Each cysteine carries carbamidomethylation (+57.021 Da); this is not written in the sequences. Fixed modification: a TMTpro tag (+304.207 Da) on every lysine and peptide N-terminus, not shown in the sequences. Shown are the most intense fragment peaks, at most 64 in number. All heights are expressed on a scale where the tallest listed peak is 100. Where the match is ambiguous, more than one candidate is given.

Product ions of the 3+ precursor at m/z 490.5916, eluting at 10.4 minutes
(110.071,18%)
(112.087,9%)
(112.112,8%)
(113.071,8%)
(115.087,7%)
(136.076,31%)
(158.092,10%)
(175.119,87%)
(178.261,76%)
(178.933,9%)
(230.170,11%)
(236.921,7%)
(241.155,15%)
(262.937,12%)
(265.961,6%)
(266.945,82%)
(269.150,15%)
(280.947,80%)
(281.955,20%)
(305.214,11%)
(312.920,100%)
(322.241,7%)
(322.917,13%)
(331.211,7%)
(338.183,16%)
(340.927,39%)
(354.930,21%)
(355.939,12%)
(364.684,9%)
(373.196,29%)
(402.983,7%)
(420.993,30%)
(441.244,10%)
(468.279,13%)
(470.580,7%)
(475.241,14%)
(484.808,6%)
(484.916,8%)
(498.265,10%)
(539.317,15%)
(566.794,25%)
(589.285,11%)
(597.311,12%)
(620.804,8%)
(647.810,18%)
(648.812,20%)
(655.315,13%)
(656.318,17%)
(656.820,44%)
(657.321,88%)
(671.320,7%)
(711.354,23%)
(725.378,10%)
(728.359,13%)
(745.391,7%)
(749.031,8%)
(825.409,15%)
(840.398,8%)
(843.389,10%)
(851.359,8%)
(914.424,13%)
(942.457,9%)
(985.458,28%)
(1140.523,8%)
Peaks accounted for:
175.12,y1
338.18,y2
475.24,y3
589.29,y4
745.39,y5
373.20,y5²⁺
468.28,b1
539.32,b2
725.38,b4
441.24,b5²⁺
498.27,b6²⁺
566.79,b7²⁺
158.09,y1-NH3
728.36,y5-NH3
364.68,y5-NH3²⁺
843.39,y6-NH3
914.42,y7-NH3
985.46,y8-NH3
484.92,p-NH3³⁺
110.07,immonium H
112.09,immonium R-NH3
136.08,immonium Y
305.21,intact tag
Ranked matches:
1. YAADRNHYR - confident, 99%
Modifications: only the fixed ones | Error: +2.3 ppm | Protein match: Y-box-binding protein 1 (Ybx1, P62960) | Taxon: Mus musculus | Order taken from the database: A3-D4

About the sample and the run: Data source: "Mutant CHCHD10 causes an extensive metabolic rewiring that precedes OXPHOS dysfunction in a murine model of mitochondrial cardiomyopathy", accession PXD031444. Material from Mus musculus was analysed. Enzyme: trypsin. The instrument was Orbitrap Fusion Lumos, and the fragmentation method was HCD.